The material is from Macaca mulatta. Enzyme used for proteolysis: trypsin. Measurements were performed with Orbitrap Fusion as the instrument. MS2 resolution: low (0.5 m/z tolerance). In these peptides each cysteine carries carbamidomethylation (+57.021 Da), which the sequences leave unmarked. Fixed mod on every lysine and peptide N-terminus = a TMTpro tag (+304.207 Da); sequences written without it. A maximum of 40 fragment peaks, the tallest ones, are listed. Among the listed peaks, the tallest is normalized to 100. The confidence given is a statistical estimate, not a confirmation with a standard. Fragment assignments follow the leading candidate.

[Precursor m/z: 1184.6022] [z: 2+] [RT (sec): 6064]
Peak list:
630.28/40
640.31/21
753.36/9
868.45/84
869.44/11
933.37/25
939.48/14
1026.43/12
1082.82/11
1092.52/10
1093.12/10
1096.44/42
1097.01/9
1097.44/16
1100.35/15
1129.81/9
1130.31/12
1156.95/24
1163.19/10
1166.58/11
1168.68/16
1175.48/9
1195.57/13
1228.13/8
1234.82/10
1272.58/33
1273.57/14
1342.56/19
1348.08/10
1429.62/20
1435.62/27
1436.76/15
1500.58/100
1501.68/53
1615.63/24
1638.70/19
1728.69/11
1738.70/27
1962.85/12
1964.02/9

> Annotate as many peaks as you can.
630.28 [y6], 933.37 [y9], 1096.44 [y10], 1195.57 [y11], 1342.56 [y12], 1429.62 [y13], 1500.58 [y14], 1615.63 [y15], 1728.69 [y16], 1962.85 [y18], 640.31 [b3], 753.36 [b4], 868.45 [b5], 939.48 [b6], 1026.43 [b7], 1272.58 [b9], 1435.62 [b10], 1738.70 [b13], 1175.48 [precursor-H2O 2+], 869.44 [b5 13C], 1273.57 [b9 13C], 1436.76 [b10 13C], 1501.68 [y14 13C], 1964.02 [y18 13C]

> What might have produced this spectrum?
TSFLDASFVYSSEPSLASR
Estimated confidence: very strong, 99%